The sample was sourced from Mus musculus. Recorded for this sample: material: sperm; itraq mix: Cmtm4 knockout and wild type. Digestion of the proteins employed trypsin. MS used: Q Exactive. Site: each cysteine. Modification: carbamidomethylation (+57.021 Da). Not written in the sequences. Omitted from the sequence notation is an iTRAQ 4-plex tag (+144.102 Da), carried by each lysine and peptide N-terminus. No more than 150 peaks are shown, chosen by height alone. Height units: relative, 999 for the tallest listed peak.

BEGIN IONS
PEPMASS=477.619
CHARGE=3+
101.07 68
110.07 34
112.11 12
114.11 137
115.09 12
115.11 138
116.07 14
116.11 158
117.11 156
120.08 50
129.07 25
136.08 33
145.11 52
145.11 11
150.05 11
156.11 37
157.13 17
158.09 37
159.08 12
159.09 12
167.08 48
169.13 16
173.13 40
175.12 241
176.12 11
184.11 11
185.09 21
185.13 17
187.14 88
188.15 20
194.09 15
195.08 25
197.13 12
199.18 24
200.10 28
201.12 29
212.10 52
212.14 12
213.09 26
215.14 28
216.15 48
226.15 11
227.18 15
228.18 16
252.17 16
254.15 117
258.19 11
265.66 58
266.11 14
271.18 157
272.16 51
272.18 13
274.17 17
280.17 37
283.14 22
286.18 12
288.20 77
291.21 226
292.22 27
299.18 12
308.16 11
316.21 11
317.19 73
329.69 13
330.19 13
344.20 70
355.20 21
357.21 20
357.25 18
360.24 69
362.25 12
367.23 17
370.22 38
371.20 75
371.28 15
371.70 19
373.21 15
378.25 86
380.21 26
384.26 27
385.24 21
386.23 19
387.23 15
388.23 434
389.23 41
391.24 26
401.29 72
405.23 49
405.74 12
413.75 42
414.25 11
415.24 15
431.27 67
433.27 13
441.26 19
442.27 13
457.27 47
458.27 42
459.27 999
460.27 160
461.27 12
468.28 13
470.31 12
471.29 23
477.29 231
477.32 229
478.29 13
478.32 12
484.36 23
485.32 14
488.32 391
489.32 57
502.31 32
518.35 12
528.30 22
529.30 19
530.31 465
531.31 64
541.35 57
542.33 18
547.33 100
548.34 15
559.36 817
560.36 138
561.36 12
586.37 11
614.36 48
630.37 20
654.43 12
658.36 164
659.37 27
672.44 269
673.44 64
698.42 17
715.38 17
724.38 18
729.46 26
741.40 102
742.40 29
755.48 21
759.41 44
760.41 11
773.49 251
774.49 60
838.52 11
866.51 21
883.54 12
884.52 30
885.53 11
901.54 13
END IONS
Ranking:
1. ATAAAQTLASIIR, almost certain
Calculated monoisotopic mass: 1429.8375 Da
Share of listed intensity explained: 74%
Backbone bonds with an ion: 12 of 12
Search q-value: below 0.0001
Protein: Chaperonin containing TCP1 subunit 8-like 1 (Cct8l1, Q80YT3)
Protein's organism: Mus musculus
Observed mass: 1429.835 Da
Order taken from the database: none
Matched peaks: 459.27 -> b4, 559.36 -> y5, 530.31 -> b5, 388.23 -> b3, 488.32 -> y4, 672.44 -> y6, 773.49 -> y7, 175.12 -> y1, 658.36 -> b6, 460.27 -> b4 13C, 116.11 -> tag reporter, 271.18 -> y2-NH3, 117.11 -> tag reporter, 560.36 -> y5 13C, 115.11 -> tag reporter, 114.11 -> tag reporter, 254.15 -> int. LAS-H2O, 741.40 -> b7-H2O, 187.14 -> int. TL-CO, 288.20 -> y2, 317.19 -> b2, 401.29 -> y3, 360.24 -> a3, 101.07 -> imm(Q), 431.27 -> a4, 673.44 -> y6 13C, 531.31 -> b5 13C, 774.49 -> y7 13C, 489.32 -> y4 13C, 541.35 -> y5-H2O, 145.11 -> tag ion, 272.16 -> int. LAS, 216.15 -> b1, 759.41 -> b7, 389.23 -> b3 13C, 173.13 -> int. SI-CO, 370.22 -> b3-H2O, 158.09 -> y1-NH3, 502.31 -> a5, 884.52 -> y8-NH3, 201.12 -> int. SI, 742.40 -> b7-H2O 13C, 200.10 -> int. AQ, 215.14 -> int. TL, 384.26 -> y3-NH3, 659.37 -> b6 13C, 199.18 -> int. II-CO, 471.29 -> y4-NH3, 755.48 -> y7-H2O, 385.24 -> int. LASI, 630.37 -> a6, 188.15 -> a1, 441.26 -> b4-H2O, 542.33 -> y5-NH3, 185.13 -> int. LA, 157.13 -> int. LA-CO, 227.18 -> int. II, 373.21 -> int. TLAS, 442.27 -> y8-H2O 2+, 272.18 -> y2-NH3 13C, 901.54 -> y8, 654.43 -> y6-H2O, 461.27 -> b4 13C2, 286.18 -> int. TLA, 197.13 -> int. TL-H2O, 883.54 -> y8-H2O, 299.18 -> b2-H2O, 561.36 -> y5 13C2, 159.08 -> int. AS, 470.31 -> y4-H2O, 176.12 -> y1 13C, 885.53 -> y8-NH3 13C, 760.41 -> b7 13C